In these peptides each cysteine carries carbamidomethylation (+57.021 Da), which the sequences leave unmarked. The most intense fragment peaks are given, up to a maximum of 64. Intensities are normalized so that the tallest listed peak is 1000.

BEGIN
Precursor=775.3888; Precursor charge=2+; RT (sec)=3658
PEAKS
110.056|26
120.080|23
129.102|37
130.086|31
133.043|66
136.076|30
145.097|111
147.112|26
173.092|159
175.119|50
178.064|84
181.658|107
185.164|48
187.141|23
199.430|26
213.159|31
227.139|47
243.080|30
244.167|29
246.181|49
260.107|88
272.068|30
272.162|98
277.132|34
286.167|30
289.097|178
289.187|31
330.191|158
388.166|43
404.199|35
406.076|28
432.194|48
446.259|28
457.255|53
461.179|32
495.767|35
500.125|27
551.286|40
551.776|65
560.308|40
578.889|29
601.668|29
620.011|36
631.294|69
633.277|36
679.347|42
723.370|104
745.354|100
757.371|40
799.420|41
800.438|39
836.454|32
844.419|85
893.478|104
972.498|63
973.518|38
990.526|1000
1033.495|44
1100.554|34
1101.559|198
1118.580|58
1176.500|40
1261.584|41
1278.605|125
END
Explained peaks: y(1)-H2O = 129.102, y(1)-NH3 = 130.086, imm. C(cam) = 133.043, imm. Y = 136.076, a(2) = 145.097, y(1) = 147.112, b(2) = 173.092, a(3) = 244.167, y(2) = 246.181, int(VC) = 260.107, b(3) = 272.162, int(CQ) = 289.097, int(VCQ) = 388.166, a(4) = 404.199, b(4) = 432.194, y(4) = 446.259, y(9)^2+ = 495.767, y(10)-NH3^2+ = 551.286, y(5) = 560.308, y(11)-NH3^2+ = 631.294, y(6) = 723.370, y(7) = 836.454, y(8) = 893.478, y(9)-H2O = 972.498, y(9)-NH3 = 973.518, y(9) = 990.526, y(10)-H2O = 1100.554, y(10)-NH3 = 1101.559, y(10) = 1118.580, y(11)-NH3 = 1261.584, y(11) = 1278.605
Possible peptides:
1) TAVCQPGLYNAEVK [0.99]
Modified residues: only the fixed ones | Formula: C67H108N18O22S | Calculated monoisotopic mass: 1548.7606 Da | Share of listed intensity explained: 66% | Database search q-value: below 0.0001 | Residues the ladder does not order: T1-A2, A11-E12

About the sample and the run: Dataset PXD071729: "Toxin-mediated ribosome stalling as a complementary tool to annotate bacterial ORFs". The sample analysed here came from Mycobacterium tuberculosis H37Rv. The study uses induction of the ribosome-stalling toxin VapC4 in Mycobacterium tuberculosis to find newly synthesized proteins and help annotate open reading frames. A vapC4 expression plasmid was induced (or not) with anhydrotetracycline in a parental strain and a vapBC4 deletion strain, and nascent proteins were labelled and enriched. For digestion, trypsin was used. The measurements were made on Orbitrap Eclipse.